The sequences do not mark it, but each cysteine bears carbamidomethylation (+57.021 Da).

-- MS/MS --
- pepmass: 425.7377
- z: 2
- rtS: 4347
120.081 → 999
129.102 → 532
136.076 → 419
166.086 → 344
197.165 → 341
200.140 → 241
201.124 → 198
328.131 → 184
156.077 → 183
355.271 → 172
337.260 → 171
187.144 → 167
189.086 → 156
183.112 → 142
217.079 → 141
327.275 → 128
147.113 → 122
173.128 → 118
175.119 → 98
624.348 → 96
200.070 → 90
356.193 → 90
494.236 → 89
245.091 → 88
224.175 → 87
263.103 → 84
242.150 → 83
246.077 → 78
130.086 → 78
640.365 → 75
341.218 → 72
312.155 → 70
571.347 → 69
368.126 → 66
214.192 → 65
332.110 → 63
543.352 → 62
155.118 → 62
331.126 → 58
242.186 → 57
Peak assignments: 166.086 [y1+ +F], 242.186 [b2+ +KI], 355.271 [b3+ +L], 571.347 [b5+ +SE], 263.103 [y2-NH3+], 224.175 [b2-H2O+], 337.260 [b3-H2O+], 214.192 [a2+], 327.275 [a3+], 543.352 [a5+], 331.126 [int(SEN)], 120.081 [F immonium]
Assignment: KILSENF, 0.95
PTMs: none | Molecular formula: C39H63N9O12 | Theoretical neutral mass: 849.4596 Da | Bonds covered: 4 of 6 | Source protein: Dihydroxyacetone phosphate acyltransferase (GNPAT, O15228) | Measured neutral mass: 849.461 Da | Peptide ends: one end was not made by the enzyme

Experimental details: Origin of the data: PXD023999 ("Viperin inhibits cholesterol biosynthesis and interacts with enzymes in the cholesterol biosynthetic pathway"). The sample was sourced from Homo sapiens. Experimental condition: strain: HEK293T; material: cells; genotype: 3x-FLAG-viperin overexpression; treatment: anti-FLAG pull-down; extract: anti-FLAG immunoprecipitation. The protease here was trypsin. Data were collected with HCD fragmentation on Orbitrap Fusion.